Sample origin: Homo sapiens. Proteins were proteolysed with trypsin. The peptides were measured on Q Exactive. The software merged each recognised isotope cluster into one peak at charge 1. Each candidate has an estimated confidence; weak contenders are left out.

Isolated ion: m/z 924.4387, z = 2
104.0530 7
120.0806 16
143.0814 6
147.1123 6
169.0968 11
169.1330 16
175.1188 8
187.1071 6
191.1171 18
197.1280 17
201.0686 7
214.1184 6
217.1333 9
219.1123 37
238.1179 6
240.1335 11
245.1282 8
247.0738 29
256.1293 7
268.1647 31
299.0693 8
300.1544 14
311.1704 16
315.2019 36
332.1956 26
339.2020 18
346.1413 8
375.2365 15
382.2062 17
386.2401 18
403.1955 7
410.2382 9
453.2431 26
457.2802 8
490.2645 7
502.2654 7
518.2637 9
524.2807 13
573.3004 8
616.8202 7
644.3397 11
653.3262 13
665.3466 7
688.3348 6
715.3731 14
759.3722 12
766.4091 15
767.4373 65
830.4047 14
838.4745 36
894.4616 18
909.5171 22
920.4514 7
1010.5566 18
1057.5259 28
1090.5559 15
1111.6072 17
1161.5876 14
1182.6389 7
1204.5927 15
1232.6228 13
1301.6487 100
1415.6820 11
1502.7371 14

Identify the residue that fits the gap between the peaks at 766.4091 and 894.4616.
Difference 128.0525, in line with glutamine (Q) (residue mass 128.0586).

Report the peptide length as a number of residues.
15 residues long.

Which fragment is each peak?
175.1188	y1 +R
375.2365	y3 +TV
490.2645	y4 +D
653.3262	y5 +Y
766.4091	y6 +L
894.4616	y7 +Q
1057.5259	y8 +Y
1204.5927	y9 +F
1301.6487	y10 +P
1415.6820	y11 +N
1502.7371	y12 +S
247.0738	b2 +MD
346.1413	b3 +V
104.0530	Imm-M
120.0806	Imm-F

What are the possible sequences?
MDVSNPFYQLYDTVR
Est. probability: 99%

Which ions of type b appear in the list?
b2 and b3.

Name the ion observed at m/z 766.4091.
The peak at m/z 766.4091 comes from y6, that is, the last 6 residues (LYDTVR), charge 1+.

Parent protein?
Protein polybromo-1 (PBRM1, Q86U86), residues 380 to 394.